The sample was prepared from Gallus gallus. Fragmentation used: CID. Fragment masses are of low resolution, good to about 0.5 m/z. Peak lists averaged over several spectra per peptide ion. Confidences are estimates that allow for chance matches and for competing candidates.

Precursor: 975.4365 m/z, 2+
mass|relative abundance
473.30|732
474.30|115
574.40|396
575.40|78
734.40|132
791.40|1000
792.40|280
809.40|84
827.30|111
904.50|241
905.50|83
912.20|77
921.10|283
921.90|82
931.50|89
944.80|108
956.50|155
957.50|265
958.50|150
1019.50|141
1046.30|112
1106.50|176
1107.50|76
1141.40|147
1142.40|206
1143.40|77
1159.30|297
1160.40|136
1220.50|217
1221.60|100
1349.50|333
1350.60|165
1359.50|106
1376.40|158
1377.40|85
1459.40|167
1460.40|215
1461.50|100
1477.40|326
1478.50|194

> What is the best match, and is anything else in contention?
VWDTVENSDIGC(+57.02)TPGSGR
Estimated probability: 99%
Could also be: none

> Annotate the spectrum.
473.30 = y5; 574.40 = y6; 575.40 = y6 isotope; 734.40 = y7; 791.40 = y8; 792.40 = y8 isotope; 827.30 = b7-NH3; 904.50 = y9; 905.50 = y9 isotope; 931.50 = b8; 1019.50 = y10; 1046.30 = b9; 1106.50 = y11; 1107.50 = y11 isotope; 1141.40 = b10-H2O; 1142.40 = b10-NH3; 1143.40 = b10-NH3 isotope; 1220.50 = y12; 1221.60 = y12 isotope; 1349.50 = y13; 1350.60 = y13 isotope; 1359.50 = b12-NH3; 1376.40 = b12; 1377.40 = b12 isotope; 1477.40 = b13; 1478.50 = b13 isotope

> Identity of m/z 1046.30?
m/z 1046.30 represents b9, namely the first 9 residues (VWDTVENSD), charge 1+.

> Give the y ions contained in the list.
y5, y6, y7, y8, y9, y10, y11, y12 and y13.

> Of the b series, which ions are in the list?
b8, b9, b12 and b13.